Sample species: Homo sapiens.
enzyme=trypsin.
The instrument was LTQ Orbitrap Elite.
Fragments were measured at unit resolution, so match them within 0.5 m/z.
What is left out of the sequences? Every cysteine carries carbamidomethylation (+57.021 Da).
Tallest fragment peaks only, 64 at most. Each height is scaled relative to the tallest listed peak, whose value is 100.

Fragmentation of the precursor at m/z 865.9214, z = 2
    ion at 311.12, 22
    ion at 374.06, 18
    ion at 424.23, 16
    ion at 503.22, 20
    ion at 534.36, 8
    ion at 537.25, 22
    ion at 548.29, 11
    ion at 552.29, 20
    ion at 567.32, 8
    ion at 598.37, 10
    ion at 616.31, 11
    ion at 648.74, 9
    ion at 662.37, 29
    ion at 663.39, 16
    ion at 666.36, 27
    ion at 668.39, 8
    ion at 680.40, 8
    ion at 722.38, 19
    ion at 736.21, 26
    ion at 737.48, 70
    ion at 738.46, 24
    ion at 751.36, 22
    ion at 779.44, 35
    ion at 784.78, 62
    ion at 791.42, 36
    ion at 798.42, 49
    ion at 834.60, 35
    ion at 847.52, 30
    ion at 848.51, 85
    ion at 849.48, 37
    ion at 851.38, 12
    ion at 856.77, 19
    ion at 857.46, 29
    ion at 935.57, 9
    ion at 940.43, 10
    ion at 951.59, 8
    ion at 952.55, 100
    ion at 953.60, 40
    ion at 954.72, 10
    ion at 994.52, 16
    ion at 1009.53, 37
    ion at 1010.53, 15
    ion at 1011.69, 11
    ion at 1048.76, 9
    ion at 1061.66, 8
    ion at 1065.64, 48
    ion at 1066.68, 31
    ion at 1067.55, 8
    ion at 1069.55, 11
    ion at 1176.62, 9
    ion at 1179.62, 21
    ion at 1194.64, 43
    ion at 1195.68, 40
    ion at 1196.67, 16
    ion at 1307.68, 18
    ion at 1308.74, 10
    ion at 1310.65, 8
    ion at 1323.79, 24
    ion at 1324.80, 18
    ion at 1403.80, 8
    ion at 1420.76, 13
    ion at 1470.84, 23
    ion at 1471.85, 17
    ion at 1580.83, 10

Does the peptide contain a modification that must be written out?
Yes. The peptide carries the following: a SILAC label on K14.

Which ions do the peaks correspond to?
y2+ +CK[Label:2H(4)] at 311.12, y3+ +L at 424.23, y4+ +Q at 552.29, y5+ +Q at 680.40, y6+ +G at 737.48, y8+ +SQ at 952.55, y9+ +L at 1065.64, y10+ +E at 1194.64, y11+ +E at 1323.79, y12+ +F at 1470.84, y12++ at 736.21, y13++ +P at 784.78, b4+ at 537.25, b5+ +E at 666.36, b6+ +L at 779.44, b8+ +SQ at 994.52, b10+ +GQ at 1179.62, b11+ +Q at 1307.68, b12+ +L at 1420.76, b13+ +C at 1580.83, y4-H2O+ at 534.36, y8-NH3+ at 935.57, y10-H2O+ at 1176.62, b12-NH3+ at 1403.80, a6+ at 751.36, y11++ or y5-H2O+ at 662.37, y7-NH3+ or b7-H2O+ at 848.51, y6+ iso1 at 738.46, y8+ iso1 at 953.60, y9+ iso1 at 1066.68, y10+ iso1 at 1195.68, b11+ iso1 at 1308.74, y11+ iso1 at 1324.80, y12+ iso1 at 1471.85

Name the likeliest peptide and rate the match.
{"YPFEELSQGQQLCK[Label:2H(4)]": "confident"}

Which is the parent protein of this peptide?
Protein FAM76B (FAM76B, Q5HYJ3), residues 16 to 29.